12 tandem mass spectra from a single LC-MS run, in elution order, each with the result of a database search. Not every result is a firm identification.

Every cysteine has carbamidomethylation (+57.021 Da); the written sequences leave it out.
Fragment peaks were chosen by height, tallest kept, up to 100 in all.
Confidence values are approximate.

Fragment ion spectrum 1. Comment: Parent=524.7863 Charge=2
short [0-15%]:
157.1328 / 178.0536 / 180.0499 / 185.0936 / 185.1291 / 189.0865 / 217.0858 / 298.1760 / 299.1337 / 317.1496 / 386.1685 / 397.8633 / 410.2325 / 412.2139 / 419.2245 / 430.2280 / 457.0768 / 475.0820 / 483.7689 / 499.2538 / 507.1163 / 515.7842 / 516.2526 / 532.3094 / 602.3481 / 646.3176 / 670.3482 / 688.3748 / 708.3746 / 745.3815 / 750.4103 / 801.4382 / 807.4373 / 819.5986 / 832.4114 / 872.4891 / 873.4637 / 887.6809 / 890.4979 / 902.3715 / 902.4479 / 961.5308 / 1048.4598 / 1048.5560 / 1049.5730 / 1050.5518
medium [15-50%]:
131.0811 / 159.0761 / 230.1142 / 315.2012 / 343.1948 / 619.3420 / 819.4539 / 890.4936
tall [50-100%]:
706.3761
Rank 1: SAAISSISGQK
Assignment confidence: 0.99
Next best: none
Fragment assignments:
- 706.3761: y7
- 230.1142: b3
- 819.4539: y8
- 890.4936: y9
- 619.3420: y6
- 159.0761: b2
- 131.0811: a2
- 343.1948: b4
- 315.2012: a4
- 1048.5560: precursor
- 185.1291: internal-AI
- 532.3094: y5
- 515.7842: precursor-18^2
- 419.2245: y4
- 157.1328: internal-AI-28
- 430.2280: b5
- 410.2325: y8^2
- 412.2139: b5-18
- 499.2538: b6-18
- 902.4479: b10
- 801.4382: y8-18
- 873.4637: y9-17
- 961.5308: y10
- 872.4891: y9-18

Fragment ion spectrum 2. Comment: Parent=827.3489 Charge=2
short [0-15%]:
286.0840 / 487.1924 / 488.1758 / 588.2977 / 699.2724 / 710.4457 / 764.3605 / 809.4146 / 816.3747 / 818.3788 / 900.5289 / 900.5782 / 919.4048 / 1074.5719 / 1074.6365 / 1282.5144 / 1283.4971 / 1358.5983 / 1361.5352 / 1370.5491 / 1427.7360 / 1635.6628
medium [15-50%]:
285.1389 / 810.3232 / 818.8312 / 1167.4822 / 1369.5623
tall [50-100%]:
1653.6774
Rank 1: FHSDFTDESNANNR
Assignment confidence: 0.90
Next best: none
Fragment assignments:
- 1653.6774: precursor
- 1369.5623: y12
- 285.1389: b2
- 1167.4822: y10
- 818.8312: precursor-17^2
- 1282.5144: y11
- 919.4048: y8
- 487.1924: b4

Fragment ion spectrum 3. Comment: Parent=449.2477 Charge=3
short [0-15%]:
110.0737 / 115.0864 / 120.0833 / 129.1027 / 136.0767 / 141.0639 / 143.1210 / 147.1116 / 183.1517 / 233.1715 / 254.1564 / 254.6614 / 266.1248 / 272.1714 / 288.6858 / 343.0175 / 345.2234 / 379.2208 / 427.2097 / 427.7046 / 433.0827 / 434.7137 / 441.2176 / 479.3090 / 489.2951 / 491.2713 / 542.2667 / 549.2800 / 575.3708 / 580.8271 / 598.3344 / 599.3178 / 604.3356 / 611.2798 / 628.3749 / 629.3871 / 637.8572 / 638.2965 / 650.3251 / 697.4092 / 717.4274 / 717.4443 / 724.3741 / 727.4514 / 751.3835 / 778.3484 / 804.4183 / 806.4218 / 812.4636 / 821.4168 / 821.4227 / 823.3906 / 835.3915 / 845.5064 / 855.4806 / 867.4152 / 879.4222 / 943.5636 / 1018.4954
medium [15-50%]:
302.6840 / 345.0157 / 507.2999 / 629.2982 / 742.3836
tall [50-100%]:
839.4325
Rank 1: KHGAIPLSTYMK
Assignment confidence: 0.99
Next best: none
Fragment assignments:
- 839.4325: y7
- 629.2982: y5
- 507.2999: b5
- 742.3836: y6
- 302.6840: b6^2
- 479.3090: a5
- 542.2667: y4
- 129.1027: y1-18
- 717.4443: b7
- 136.0767: Y immonium
- 254.1564: b5^2
- 821.4227: y7-18
- 147.1116: y1
- 266.1248: internal-HGA
- 489.2951: b5-18
- 441.2176: y3
- 110.0737: H immonium
- 724.3741: y6-18
Probable second peptide in the scan: RGDVIGVTGYPGR [z=3] - y5 549.2800, b6 598.3344, y6 650.3251, y8 806.4218

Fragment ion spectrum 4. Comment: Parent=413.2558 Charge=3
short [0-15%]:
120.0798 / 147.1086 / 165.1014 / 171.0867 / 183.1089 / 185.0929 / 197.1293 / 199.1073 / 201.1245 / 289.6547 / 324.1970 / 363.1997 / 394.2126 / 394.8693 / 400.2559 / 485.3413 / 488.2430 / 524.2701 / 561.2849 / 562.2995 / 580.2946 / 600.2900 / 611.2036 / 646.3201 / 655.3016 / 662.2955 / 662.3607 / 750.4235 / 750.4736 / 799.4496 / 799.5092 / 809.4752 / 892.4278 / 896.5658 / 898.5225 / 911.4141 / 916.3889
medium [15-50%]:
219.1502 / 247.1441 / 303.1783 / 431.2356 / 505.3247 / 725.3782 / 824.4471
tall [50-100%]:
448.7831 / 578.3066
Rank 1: EVLPTNVKPLK
Assignment confidence: 0.90
Next best: none
Fragment assignments:
- 448.7831: y8^2
- 505.3247: y9^2
- 324.1970: b3-18
- 201.1245: a2
- 400.2559: y7^2
- 485.3413: y4
- 799.5092: y7
- 896.5658: y8

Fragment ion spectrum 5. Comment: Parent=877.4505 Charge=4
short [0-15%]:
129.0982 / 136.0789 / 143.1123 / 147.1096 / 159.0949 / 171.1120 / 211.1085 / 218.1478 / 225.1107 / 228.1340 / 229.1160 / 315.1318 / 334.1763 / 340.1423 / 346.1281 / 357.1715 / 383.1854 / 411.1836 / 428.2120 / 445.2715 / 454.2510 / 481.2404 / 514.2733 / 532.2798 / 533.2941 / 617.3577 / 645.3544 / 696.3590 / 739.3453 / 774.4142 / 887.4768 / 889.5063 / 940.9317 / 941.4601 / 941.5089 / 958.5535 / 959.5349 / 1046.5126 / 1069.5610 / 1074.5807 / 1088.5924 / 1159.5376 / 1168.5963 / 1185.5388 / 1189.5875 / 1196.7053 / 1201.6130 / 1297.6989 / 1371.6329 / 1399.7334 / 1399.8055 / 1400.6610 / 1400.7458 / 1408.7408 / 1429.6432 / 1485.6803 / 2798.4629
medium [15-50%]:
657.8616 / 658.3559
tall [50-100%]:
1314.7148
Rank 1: VAYFKGEGSFVDEHTVNVKPIDGSEEVKLNAK
Assignment confidence: 0.90
Next best: none
Fragment assignments:
- 334.1763: b3
- 481.2404: b4
- 940.9317: b17^2
- 1189.5875: y11
- 1429.6432: b13
- 1074.5807: y10
- 147.1096: y1
- 171.1120: b2
- 218.1478: y2
- 445.2715: y4
- 1399.7334: y13

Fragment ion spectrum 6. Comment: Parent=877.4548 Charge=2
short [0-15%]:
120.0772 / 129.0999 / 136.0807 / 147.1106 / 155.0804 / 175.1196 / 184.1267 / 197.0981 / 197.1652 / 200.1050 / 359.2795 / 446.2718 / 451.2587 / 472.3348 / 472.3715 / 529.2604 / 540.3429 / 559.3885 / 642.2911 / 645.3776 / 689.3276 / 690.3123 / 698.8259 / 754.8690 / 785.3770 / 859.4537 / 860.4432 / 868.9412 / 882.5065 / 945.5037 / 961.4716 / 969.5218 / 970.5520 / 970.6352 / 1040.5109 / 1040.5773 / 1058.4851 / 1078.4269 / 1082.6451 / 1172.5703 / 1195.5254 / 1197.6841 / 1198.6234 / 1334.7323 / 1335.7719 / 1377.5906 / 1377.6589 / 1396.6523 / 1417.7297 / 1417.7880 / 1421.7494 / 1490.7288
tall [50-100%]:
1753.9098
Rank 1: FANSHDISWHSILVK
Assignment confidence: 0.99
Next best: none
Fragment assignments:
- 1753.9098: precursor
- 754.8690: b13^2
- 1082.6451: y9
- 868.9412: precursor-17^2
- 689.3276: b12-18^2
- 1334.7323: y11
- 559.3885: y5
- 882.5065: y7
- 1197.6841: y10
- 147.1106: y1
- 1058.4851: b9
- 1195.5254: b10
- 1377.6589: b12-18
- 1421.7494: y12
- 1490.7288: b13-18

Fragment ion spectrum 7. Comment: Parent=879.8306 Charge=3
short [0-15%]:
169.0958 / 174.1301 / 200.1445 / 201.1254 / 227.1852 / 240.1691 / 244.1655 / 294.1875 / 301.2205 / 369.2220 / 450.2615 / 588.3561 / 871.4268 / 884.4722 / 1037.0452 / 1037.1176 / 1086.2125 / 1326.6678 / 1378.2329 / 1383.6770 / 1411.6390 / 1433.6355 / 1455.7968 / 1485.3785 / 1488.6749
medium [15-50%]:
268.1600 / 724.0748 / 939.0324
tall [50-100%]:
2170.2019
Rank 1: SIPAVPPVPPVPTAPPVHPVQQSTPK
Assignment confidence: 0.60
Next best: none
Fragment assignments:
- 2170.2019: y21
- 939.0324: y18^2
- 169.0958: internal-PA
- 884.4722: y8
- 201.1254: b2
- 244.1655: y2

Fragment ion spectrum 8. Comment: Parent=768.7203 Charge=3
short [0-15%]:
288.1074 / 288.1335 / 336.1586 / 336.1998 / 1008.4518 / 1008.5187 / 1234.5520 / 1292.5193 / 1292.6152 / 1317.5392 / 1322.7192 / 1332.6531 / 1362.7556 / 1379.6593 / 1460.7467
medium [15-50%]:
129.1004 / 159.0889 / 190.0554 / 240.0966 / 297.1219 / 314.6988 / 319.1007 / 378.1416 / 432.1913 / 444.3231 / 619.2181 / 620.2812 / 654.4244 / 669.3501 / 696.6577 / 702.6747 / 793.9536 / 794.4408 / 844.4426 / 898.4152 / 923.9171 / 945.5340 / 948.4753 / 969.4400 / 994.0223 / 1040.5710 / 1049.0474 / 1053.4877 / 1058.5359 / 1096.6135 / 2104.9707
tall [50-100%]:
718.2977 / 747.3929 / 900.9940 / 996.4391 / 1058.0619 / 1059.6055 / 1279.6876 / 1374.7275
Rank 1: [Acetyl]-M[Oxidation]EWNVIVYDKPGADRTPVR
Assignment confidence: 0.90
Next best: none
Fragment assignments:
- 718.2977: b5
- 1374.7275: y12
- 747.3929: precursor-64^3
- 1058.0619: y18^2
- 159.0889: W immonium
- 619.2181: b4
- 190.0554: b1
- 314.6988: y5^2
- 319.1007: b2
- 793.9536: y14^2
- 1049.0474: y18-18^2
- 1096.6135: y10

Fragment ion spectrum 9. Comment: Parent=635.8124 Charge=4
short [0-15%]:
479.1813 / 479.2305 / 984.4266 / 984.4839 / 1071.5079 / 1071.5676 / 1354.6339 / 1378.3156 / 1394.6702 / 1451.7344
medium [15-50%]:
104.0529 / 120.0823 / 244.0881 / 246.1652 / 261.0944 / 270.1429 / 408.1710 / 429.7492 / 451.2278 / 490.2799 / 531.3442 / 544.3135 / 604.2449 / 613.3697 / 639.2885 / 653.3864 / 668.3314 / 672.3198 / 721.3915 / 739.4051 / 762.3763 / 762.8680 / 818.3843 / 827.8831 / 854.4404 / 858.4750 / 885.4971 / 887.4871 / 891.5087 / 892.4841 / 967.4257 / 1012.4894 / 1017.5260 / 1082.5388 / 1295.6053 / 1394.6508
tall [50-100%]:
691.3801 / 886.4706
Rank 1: VERLPGSFMEVEDCTVSFRPGK
Assignment confidence: 0.90
Next best: none
Fragment assignments:
- 886.4706: b8
- 691.3801: y6
- 721.3915: b7-18
- 739.4051: b7
- 762.3763: y13^2
- 827.8831: y14^2
- 1295.6053: y11
- 104.0529: M immonium
- 120.0823: F immonium
- 490.2799: internal-VSFR
- 639.2885: y11-18^2
- 891.5087: y8
- 1017.5260: b9
- 1394.6702: y12

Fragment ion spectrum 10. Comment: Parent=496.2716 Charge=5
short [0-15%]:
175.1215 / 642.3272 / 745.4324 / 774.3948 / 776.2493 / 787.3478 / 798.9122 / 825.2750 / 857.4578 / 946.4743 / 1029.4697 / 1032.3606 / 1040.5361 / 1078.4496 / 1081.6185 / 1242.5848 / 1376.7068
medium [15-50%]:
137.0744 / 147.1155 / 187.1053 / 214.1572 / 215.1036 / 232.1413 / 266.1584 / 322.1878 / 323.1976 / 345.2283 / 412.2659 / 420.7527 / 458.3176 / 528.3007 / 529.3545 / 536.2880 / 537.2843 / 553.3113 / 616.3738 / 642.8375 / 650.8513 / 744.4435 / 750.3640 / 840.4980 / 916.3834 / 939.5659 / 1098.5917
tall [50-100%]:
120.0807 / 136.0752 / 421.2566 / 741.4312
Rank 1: LLANVLEKSEYYDVVSEIHKK
Assignment confidence: 0.90
Next best: none
Fragment assignments:
- 136.0752: Y immonium
- 741.4312: y6
- 147.1155: y1
- 412.2659: y3
- 420.7527: y7^2
- 840.4980: y7
- 939.5659: y8
- 798.9122: y13^2

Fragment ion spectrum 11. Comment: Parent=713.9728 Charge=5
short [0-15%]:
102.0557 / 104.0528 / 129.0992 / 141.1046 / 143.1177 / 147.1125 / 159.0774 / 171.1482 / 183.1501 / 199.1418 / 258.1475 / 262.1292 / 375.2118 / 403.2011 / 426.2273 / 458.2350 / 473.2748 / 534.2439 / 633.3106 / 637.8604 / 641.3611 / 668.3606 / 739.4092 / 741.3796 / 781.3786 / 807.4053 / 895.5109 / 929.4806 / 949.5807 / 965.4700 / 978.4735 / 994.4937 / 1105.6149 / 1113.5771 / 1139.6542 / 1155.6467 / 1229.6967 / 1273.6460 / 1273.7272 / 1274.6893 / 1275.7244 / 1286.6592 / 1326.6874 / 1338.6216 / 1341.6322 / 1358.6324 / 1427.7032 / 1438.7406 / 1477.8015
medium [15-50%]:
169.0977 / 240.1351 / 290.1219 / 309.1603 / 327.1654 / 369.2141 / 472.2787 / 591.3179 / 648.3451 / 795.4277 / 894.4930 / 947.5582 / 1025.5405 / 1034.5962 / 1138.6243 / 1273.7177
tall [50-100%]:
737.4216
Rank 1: GISLENTTISNSASYSPAVASEIPAASPLPPAPIDK
Assignment confidence: 0.90
Next best: none
Fragment assignments:
- 737.4216: y7
- 591.3179: internal-PPAPID
- 1273.7177: y13
- 472.2787: y4
- 947.5582: y9
- 369.2141: y7^2
- 240.1351: b3-18
- 1034.5962: y10
- 327.1654: internal-PAAS
- 102.0557: E immonium
- 258.1475: b3
- 143.1177: a2
- 147.1125: y1
- 929.4806: b9
- 1105.6149: y11
- 1358.6324: b14-17

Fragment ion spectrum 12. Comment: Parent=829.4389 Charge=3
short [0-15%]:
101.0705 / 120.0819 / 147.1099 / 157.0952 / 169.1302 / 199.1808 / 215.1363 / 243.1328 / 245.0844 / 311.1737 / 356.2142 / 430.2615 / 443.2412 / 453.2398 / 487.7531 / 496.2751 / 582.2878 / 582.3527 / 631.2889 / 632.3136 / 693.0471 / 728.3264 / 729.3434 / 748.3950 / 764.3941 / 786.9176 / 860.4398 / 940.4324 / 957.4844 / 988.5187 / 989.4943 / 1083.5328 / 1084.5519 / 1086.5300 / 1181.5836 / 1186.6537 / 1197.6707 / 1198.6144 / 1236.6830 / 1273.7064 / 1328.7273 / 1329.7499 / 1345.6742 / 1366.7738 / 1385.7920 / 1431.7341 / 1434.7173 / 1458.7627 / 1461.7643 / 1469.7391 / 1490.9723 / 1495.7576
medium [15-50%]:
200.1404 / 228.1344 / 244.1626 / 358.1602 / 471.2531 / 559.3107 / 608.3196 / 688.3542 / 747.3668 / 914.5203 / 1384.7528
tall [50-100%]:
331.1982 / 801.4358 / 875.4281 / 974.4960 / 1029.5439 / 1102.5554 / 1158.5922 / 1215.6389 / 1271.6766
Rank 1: NIDKFEQVQILEDLLEEVSPK
Assignment confidence: 0.99
Next best: none
Fragment assignments:
- 1102.5554: b9
- 1158.5922: y10
- 1271.6766: y11
- 1029.5439: y9
- 331.1982: y3
- 801.4358: y7
- 875.4281: b7
- 974.4960: b8
- 1215.6389: b10
- 688.3542: y6
- 244.1626: y2
- 914.5203: y8
- 228.1344: b2
- 200.1404: a2
- 747.3668: b6
- 559.3107: y5
- 358.1602: internal-LED
- 1384.7528: y12
- 471.2531: b4
- 608.3196: b10^2
- 430.2615: y4
- 1198.6144: b10-17
- 101.0705: Q immonium
- 487.7531: b8^2
- 1328.7273: b11
- 453.2398: b4-18
- 748.3950: y13-17^2
- 1084.5519: b9-18
- 157.0952: y3-18^2
- 243.1328: internal-LE
- 120.0819: F immonium
- 147.1099: y1

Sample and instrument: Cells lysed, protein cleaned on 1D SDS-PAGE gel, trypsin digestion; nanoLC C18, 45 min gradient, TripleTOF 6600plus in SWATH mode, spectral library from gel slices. The proteins had been digested by trypsin. Acquisition was done on TripleTOF 6600+.